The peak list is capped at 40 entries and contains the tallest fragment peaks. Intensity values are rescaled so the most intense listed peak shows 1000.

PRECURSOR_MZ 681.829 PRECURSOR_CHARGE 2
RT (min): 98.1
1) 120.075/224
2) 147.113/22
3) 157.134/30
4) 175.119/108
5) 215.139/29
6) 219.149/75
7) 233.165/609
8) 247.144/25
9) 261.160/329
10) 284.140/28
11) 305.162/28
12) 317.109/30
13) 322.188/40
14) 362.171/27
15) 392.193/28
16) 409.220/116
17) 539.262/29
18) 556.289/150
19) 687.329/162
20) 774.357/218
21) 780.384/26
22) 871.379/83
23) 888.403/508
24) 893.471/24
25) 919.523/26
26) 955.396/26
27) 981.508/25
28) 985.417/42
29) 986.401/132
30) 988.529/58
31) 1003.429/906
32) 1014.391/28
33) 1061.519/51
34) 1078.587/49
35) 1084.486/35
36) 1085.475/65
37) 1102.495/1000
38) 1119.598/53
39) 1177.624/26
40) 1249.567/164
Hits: {"LFVDNSMFSFR": "99%"}
Chemical formula: C63H91N15O17S; Monoisotopic mass: 1361.6438 Da; Bonds covered: 10 of 10; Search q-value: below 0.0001; From protein: PLAT domain-containing protein (g.17164, A0A1B6EYU3); Location: 1406-1416; Measured neutral mass: 1361.643 Da
Peak labels:
* 175.119 = y1
* 322.188 = y2
* 409.220 = y3
* 556.289 = y4
* 687.329 = y5
* 774.357 = y6
* 888.403 = y7
* 1003.429 = y8
* 1102.495 = y9
* 1249.567 = y10
* 261.160 = b2
* 305.162 = y2-17
* 392.193 = y3-17
* 539.262 = y4-17
* 871.379 = y7-17
* 985.417 = y8-18
* 986.401 = y8-17
* 1084.486 = y9-18
* 1085.475 = y9-17
* 233.165 = a2
* 219.149 = int. FV-28
* 247.144 = int. FV
* 317.109 = int. DNS
* 362.171 = int. FVD

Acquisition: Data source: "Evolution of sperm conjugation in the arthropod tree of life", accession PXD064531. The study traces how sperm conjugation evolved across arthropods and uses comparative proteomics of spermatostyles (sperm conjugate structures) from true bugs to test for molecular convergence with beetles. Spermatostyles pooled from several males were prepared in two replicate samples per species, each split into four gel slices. The sample: organism: Cuerna striata; material: spermatostyles (pooled from several males); extract: SDS-PAGE gel slice, in-gel tryptic digest; fraction: gel slice 2. Proteolysis was carried out with trypsin. Analysis was carried out on Orbitrap Fusion Lumos.